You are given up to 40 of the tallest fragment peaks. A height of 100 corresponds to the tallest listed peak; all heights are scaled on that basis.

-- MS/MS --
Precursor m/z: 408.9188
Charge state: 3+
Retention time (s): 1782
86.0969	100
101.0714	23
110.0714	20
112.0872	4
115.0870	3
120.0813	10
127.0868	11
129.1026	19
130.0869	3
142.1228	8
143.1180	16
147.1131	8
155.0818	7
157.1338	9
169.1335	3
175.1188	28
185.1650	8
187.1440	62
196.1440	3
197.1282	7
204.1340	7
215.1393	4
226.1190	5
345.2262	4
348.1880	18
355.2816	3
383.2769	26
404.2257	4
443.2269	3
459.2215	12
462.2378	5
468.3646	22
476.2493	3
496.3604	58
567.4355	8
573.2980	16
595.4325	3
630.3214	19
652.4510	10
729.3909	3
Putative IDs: {"RLLIVGPQGSGK": "99%"}
Modified residues: none
Chemical formula: C54H97N17O15
Error: -0.4 ppm
Matched intensity: 66%
Bond coverage: 8 of 11
Observed mass: 1223.735 Da
Residues the ladder does not order: R1-L3, G9-S10
Annotated peaks: Imm-L/I = 86.0969, Imm-Q = 101.0714, Imm-R-NH3 = 112.0872, b2-NH3^2 = 127.0868, y1-H2O = 129.1026, y1-NH3 = 130.0869, y1 = 147.1131, internal GP = 155.0818, y2 = 204.1340, internal PQ = 226.1190, y4 = 348.1880, a3 = 355.2816, b3 = 383.2769, y5-NH3 = 459.2215, a4 = 468.3646, y5 = 476.2493, b4 = 496.3604, a5 = 567.4355, y6 = 573.2980, b5 = 595.4325, y7 = 630.3214, b6 = 652.4510, y8 = 729.3909

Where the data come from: The analysed material came from Microbacterium sp. The sample: strain: HG3. The peptides come from proteins digested with trypsin. The instrument in this experiment was Q Exactive HF.